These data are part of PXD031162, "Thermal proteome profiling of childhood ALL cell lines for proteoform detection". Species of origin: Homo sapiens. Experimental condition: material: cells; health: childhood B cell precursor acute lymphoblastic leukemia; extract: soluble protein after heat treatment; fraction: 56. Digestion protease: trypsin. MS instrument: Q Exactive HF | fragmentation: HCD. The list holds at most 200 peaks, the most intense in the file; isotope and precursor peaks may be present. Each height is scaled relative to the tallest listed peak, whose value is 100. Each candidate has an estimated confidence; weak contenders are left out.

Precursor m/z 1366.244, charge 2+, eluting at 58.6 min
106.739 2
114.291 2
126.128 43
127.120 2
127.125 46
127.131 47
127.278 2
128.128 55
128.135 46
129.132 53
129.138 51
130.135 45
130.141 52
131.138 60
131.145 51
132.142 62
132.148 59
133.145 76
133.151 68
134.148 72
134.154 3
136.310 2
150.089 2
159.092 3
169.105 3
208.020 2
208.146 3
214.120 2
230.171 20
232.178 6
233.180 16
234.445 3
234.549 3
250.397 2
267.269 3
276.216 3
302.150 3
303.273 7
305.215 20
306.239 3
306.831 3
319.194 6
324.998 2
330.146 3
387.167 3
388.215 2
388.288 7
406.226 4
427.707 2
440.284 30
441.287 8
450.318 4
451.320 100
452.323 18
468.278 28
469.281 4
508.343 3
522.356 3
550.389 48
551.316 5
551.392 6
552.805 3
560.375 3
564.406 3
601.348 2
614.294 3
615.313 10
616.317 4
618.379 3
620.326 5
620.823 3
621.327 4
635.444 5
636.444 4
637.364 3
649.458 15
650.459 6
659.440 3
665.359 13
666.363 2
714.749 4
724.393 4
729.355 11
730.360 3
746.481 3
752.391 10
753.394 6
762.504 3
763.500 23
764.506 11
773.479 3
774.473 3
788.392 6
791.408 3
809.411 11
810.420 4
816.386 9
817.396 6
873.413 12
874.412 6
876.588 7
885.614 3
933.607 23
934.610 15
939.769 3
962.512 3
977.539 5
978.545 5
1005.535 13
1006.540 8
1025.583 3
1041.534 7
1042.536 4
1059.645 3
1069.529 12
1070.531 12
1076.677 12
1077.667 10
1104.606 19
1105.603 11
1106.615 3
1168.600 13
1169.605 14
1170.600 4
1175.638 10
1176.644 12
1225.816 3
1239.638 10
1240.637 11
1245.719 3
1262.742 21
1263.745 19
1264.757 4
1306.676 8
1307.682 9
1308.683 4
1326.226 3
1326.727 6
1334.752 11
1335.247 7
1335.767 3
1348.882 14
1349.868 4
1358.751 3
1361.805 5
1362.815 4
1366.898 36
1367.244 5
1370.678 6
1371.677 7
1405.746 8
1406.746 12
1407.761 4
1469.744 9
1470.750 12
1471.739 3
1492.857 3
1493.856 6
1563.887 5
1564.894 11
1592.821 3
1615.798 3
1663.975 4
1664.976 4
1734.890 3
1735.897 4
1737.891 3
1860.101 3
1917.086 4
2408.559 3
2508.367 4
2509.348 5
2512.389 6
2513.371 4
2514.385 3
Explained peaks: tag reporter (126.13), tag reporter (127.12), tag reporter (127.13), tag reporter (127.13), tag reporter (128.13), tag reporter (128.14), tag reporter (129.13), tag reporter (129.14), tag reporter (130.14), tag reporter (130.14), tag reporter (131.14), tag reporter (131.15), tag reporter (132.14), tag reporter (132.15), tag reporter (133.15), tag reporter (133.15), tag reporter (134.15), tag reporter (134.15), imm W (159.09), internal NV (214.12), internal WE(+14.02)-CO (302.15), intact tag (305.22), internal WE(+14.02) (330.15), internal WE(+14.02)G (387.17), a(1) (440.28), a(1) iso1 (441.29), y(1) (451.32), y(1) iso1 (452.32), b(1) (468.28), b(1) iso1 (469.28), y(2) (550.39), b(2)-CH4SO (551.32), y(2) iso1 (551.39), b(2) (615.31), b(2) iso1 (616.32), y(3) (649.46), y(3) iso1 (650.46), b(3)-CH4SO (665.36), b(3)-CH4SO iso1 (666.36), b(3) (729.36), b(3) iso1 (730.36), y(4)-NH3 (746.48), b(4)-CH4SO (752.39), b(4)-CH4SO iso1 (753.39), y(4) (763.50), y(4) iso1 (764.51), a(4) (788.39), b(5)-CH4SO (809.41), b(5)-CH4SO iso1 (810.42), b(4) (816.39), b(4) iso1 (817.40), b(5) (873.41), b(5) iso1 (874.41), y(5) (876.59), y(6) (933.61), y(6) iso1 (934.61), b(7)-CH4SO (1005.54), b(7)-CH4SO iso1 (1006.54), a(7) (1041.53), a(7) iso1 (1042.54), y(7)-NH3 (1059.65), b(7) (1069.53), b(7) iso1 (1070.53), b(8)-CH4SO (1104.61), b(8)-CH4SO iso1 (1105.60), b(8)-CH4SO iso2 (1106.62), b(8) (1168.60), b(8) iso1 (1169.61), b(8) iso2 (1170.60), b(9)-CH4SO (1175.64), b(9)-CH4SO iso1 (1176.64), b(9) (1239.64), b(9) iso1 (1240.64), y(8)-NH3 (1245.72), y(8) (1262.74), y(8) iso1 (1263.75), y(8) iso2 (1264.76), b(10)-CH4SO (1306.68), b(10)-CH4SO iso1 (1307.68), b(10)-CH4SO iso2 (1308.68), y(9) (1361.81), y(9) iso1 (1362.82), b(10) (1370.68), b(10) iso1 (1371.68), b(11)-CH4SO (1405.75), b(11)-CH4SO iso1 (1406.75), b(11)-CH4SO iso2 (1407.76), b(11) (1469.74), b(11) iso1 (1470.75), y(10) (1492.86), y(11) (1563.89), b(13)-CH4SO (1734.89), b(13)-CH4SO iso1 (1735.90)
Proposed peptide: (+304.21)-YM(+15.99)NSGPVVAMVWE(+14.02)GLNVVK(+304.21)
Confidence: highly likely, 90%
Other possibilities: none found
Modifications: a TMTpro tag on the N-terminus, oxidation on M2, methylation on E13 and a TMTpro tag on K19 | Explained intensity: 81% | Cleavages seen: 16 of 18 | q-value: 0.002 | Observed mass: 2730.473 Da | Order taken from the database: P6-V7, W12-E13